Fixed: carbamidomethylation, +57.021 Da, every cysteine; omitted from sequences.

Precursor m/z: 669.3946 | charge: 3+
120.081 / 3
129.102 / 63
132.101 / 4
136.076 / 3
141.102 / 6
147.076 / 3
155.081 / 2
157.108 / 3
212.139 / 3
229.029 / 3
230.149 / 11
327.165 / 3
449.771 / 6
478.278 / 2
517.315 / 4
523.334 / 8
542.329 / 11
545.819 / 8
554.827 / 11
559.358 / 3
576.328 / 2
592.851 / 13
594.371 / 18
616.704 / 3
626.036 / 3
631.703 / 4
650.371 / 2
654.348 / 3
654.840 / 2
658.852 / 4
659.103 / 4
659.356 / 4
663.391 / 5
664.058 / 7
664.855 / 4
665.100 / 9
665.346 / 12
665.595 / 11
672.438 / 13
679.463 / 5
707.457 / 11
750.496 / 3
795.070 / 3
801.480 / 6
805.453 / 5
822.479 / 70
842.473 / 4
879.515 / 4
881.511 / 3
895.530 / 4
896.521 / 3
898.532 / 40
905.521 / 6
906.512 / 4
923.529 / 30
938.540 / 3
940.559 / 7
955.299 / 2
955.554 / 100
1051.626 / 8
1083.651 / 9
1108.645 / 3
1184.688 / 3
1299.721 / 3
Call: RPVAVALDTKGPEIRTGLI
Confidence: confident, 99%
Runners-up: none close
Molecular formula: C89H156N26O26
Error: -3.2 ppm
Share of listed intensity explained: 71%
Bond coverage: 11 of 18
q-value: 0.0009
Protein match: Pyruvate kinase PKM (PKM, P14618)
Position in protein: 106-124
Protein's organism: Homo sapiens
Observed mass: 2005.162 Da
Peptide ends: one end was not made by the enzyme
Order not fixed by the main ion series: R1-V5, R15-L18
Peak labels: 132.101 y1; 559.358 y5; 672.438 y6; 801.480 y7; 898.532 y8; 449.771 y8^2; 955.554 y9; 478.278 y9^2; 1083.651 y10; 542.329 y10^2; 1184.688 y11; 592.851 y11^2; 1299.721 y12; 650.371 y12^2; 523.334 b5; 594.371 b6; 707.457 b7; 822.479 b8; 923.529 b9; 1051.626 b10; 1108.645 b11; 554.827 b11^2; 938.540 y9-NH3; 805.453 b8-NH3; 905.521 b9-H2O; 906.512 b9-NH3; 517.315 b10-H2O^2; 545.819 b11-H2O^2; 659.356 b13-NH3^2; 679.463 a7; 895.530 a9; 663.391 p-H2O^3; 155.081 internal GP; 212.139 internal TK-H2O; 230.149 internal TK

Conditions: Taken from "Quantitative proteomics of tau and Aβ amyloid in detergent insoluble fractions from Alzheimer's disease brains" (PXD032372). The biological source of the sample is Homo sapiens. Experimental condition: material: frontal cortex; clinical group: Alzheimer's disease. The digesting enzyme was Lys-N. Instrument used: Orbitrap Eclipse. Fragmentation used: HCD.